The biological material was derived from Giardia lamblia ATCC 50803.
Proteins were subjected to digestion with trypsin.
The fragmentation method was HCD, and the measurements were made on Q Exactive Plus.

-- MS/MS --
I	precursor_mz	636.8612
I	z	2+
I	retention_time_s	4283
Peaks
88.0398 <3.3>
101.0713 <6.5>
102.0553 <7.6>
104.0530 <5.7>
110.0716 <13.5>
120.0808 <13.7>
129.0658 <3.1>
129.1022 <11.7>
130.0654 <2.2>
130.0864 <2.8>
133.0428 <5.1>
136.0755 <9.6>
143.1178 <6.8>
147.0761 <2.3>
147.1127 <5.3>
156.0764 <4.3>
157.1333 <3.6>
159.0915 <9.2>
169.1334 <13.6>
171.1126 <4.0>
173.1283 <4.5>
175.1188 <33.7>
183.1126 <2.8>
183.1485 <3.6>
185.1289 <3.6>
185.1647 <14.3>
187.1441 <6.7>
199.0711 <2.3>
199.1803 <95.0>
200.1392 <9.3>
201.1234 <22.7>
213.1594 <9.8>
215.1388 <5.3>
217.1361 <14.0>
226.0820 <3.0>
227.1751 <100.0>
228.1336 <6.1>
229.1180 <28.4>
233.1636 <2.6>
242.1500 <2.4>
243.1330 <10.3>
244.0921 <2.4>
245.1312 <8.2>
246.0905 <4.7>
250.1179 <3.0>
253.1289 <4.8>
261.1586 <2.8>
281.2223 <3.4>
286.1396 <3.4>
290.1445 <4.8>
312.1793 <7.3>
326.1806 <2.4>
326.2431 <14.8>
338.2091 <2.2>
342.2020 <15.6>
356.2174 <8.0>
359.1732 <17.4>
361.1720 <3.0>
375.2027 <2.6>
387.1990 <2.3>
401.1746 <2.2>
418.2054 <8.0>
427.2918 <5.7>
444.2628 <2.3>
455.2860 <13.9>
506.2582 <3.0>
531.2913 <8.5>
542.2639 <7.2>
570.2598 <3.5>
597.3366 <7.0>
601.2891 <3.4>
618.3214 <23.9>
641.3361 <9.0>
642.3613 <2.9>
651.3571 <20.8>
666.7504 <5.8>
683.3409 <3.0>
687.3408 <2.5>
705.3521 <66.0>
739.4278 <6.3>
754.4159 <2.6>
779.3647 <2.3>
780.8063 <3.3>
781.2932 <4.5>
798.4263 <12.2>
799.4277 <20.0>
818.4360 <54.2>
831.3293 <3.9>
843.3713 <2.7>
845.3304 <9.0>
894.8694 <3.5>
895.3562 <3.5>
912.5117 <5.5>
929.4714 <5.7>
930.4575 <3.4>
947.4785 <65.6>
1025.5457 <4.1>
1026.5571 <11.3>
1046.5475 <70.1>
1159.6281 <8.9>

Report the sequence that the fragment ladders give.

The 2+ precursor at m/z 636.8612 corresponds to a neutral mass of 1271.708 Da.

y series, reading in from the C-terminus, initial value water plus a proton (19.018):
y1 175.1188: +156.1010 = R
y2 290.1445: +115.0257 = D
y3 418.2054: +128.0609 = Q
y4 531.2913: +113.0859 = L/I
y5 618.3214: +87.0301 = S
y6 705.3521: +87.0307 = S
y7 818.4360: +113.0839 = L/I
y8 947.4785: +129.0425 = E
y9 1046.5475: +99.0690 = V
y10 1159.6281: +113.0806 = L/I
End of the y ladder to MH+: 113.09 = L/I

For the b series, read from the N-terminus and start from a proton (1.007):
b2 227.1751: +226.1678 = a mass that would fit L/I + L/I
b3 326.2431: +99.0680 = V
b4 455.2860: +129.0429 = E

ILVELSSLQDR, calculated mass 1271.709 Da, is the peptide that was matched. These steps cannot tell L from I.

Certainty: 0.99
Assignments: 88.04 imm D | 101.07 imm Q | 102.06 imm E | 173.13 internal-LS-CO | 175.12 y_1 | 183.11 internal-LS-H2O | 185.16 internal-LV-CO | 199.18 a_2 | 201.12 internal-LS | 213.16 internal-LV | 215.14 internal-EL-CO | 227.18 b_2 | 229.12 internal-VE | 242.15 internal-LQ | 243.13 internal-EL | 244.09 internal-QD | 290.14 y_2 | 326.24 b_3 | 342.20 internal-LVE | 401.17 y_3-NH3 | 418.21 y_3 | 427.29 a_4 | 455.29 b_4 | 531.29 y_4 | 601.29 y_5-NH3 | 618.32 y_5 | 687.34 y_6-H2O | 705.35 y_6 | 818.44 y_7 | 929.47 y_8-H2O | 930.46 y_8-NH3 | 947.48 y_8 | 1046.55 y_9 | 1159.63 y_10